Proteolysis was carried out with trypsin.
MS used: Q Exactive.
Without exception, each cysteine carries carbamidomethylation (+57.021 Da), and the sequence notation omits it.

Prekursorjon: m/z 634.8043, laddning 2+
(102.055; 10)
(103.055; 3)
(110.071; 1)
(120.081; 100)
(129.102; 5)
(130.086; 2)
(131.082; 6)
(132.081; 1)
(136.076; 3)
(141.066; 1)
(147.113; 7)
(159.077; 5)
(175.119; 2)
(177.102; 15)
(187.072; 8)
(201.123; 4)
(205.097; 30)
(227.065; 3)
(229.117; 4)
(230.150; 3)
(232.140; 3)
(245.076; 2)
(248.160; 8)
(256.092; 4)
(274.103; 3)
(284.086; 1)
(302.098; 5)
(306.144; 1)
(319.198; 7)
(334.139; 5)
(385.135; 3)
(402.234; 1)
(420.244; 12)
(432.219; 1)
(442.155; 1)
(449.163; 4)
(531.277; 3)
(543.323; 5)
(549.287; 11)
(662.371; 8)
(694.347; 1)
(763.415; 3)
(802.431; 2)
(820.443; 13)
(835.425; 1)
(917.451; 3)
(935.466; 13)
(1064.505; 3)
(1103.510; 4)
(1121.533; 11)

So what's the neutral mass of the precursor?
By the relation M = (m/z − 1.00728) × 2, M is 1267.594 Da.

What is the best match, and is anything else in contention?
* FGEDGTIETATK	99%

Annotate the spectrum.
102.055	E immonium
120.081	F immonium
129.102	y1-H2O
130.086	y1-NH3
131.082	int GT-CO
141.066	int GT-H2O
147.113	y1
159.077	int GT
177.102	a2
187.072	int GE
205.097	b2
227.065	int ED-H2O
230.150	y2-H2O
245.076	int ED
248.160	y2
256.092	int DGT-H2O
274.103	int DGT
284.086	int GED-H2O
302.098	int GED
306.144	a3
319.198	y3
334.139	b3
402.234	y4-H2O
420.244	y4
449.163	b4
531.277	y5-H2O
549.287	y5
662.371	y6
763.415	y7
802.431	y8-H2O
820.443	y8
917.451	y9-H2O
935.466	y9
1064.505	y10
1103.510	y11-H2O
1121.533	y11

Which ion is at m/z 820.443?
Ion y8 is the peak at m/z 820.443: the last 8 residues (GTIETATK), charge 1+.

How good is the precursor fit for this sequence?
Compared with the calculated m/z (634.8039), the error amounts to +0.7 ppm.

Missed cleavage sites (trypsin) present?
Missed sites: 0.

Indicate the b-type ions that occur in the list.
b2, b3 and b4.